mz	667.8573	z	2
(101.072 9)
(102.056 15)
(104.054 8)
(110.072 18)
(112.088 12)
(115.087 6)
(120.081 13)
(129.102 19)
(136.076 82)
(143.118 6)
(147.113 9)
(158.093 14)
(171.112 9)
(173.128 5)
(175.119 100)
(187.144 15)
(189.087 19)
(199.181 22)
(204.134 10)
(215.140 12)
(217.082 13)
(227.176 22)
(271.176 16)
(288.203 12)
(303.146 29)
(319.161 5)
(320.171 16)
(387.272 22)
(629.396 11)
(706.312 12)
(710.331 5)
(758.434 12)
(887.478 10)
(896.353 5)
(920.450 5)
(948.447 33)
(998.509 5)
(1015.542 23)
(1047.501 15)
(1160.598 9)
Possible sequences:
* YRQEELEVLR, 0.99
Theoretical neutral mass: 1333.6990 Da
Bond coverage: 7 of 9
Order taken from the database: Y1-R2, L6-E7
Peak identities: 175.12: y1, 288.20: y2, 387.27: y3, 629.40: y5, 758.43: y6, 887.48: y7, 1015.54: y8, 320.17: b2, 706.31: b5, 948.45: b7, 1047.50: b8, 1160.60: b9, 158.09: y1-17, 271.18: y2-17, 998.51: y8-17, 303.15: b2-17, 920.45: a7, 101.07: imm. Q, 102.06: imm. E, 112.09: imm. R-17, 136.08: imm. Y

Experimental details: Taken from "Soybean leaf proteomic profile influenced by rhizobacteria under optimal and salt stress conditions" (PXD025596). In terms of species, the sample is from Glycine max. Sample conditions: material: leaf; setting: growth chamber, vermiculite; time: 28 days after planting. Enzyme: trypsin. The mass spectrometer was Q Exactive HF.